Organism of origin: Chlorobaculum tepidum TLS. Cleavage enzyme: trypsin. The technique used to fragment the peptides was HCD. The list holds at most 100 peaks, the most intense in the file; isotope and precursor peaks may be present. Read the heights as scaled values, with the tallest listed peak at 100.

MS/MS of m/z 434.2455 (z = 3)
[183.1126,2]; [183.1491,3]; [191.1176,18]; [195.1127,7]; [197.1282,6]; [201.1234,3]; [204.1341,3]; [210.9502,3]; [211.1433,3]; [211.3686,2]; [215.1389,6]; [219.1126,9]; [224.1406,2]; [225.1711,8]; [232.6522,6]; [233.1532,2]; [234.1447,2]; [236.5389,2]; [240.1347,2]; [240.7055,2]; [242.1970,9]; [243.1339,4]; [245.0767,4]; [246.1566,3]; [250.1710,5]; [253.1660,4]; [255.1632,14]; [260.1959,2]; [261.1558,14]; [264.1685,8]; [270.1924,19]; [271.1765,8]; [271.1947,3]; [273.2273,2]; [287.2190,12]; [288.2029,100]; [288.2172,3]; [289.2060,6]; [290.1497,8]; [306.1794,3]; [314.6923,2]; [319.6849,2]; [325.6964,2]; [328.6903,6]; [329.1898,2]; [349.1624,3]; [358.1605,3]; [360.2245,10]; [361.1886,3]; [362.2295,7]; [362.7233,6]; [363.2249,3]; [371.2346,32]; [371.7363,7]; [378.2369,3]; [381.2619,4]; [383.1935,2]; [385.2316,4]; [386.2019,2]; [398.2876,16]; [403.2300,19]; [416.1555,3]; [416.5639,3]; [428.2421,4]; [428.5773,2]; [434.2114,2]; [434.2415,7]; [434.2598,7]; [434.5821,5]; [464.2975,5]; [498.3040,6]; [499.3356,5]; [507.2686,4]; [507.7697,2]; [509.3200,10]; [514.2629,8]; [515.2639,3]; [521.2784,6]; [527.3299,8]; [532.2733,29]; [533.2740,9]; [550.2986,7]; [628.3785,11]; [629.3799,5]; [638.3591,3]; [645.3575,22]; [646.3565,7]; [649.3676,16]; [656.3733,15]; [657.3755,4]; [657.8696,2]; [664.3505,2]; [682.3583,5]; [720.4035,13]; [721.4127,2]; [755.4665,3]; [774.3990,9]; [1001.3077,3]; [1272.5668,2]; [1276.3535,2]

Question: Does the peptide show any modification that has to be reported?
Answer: No, nothing to report.

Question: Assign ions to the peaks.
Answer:
288.2029,y2
403.2300,y3
532.2733,y4
645.3575,y5
774.3990,y6
270.1924,b2
398.2876,b3
527.3299,b4
264.1685,b4(2+)
656.3733,b5
328.6903,b5(2+)
385.2316,b6(2+)
507.2686,b8(2+)
271.1765,y2-NH3
386.2019,y3-NH3
514.2629,y4-H2O
253.1660,b2-NH3
381.2619,b3-NH3
509.3200,b4-H2O
255.1632,b4-H2O(2+)
638.3591,b5-H2O
319.6849,b5-H2O(2+)
242.1970,a2
499.3356,a4
628.3785,a5
428.2421,precursor-H2O(3+)
215.1389,internal-EL-CO
243.1339,internal-EL
245.0767,internal-ED
358.1605,internal-LED
271.1947,b2+i
289.2060,y2+i
329.1898,b5(2+)+i
428.5773,precursor-H2O(3+)+i
507.7697,b8(2+)+i
515.2639,y4-H2O+i
533.2740,y4+i
629.3799,a5+i
646.3565,y5+i
657.3755,b5+i

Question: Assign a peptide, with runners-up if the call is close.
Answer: {"RLKEELEDLR": "99%"}

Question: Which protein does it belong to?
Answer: Probable chaperone protein ClpB 1 (clpB1, Q8KG79), residues 43 to 52.

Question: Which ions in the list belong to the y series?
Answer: y2, y3, y4, y5 and y6.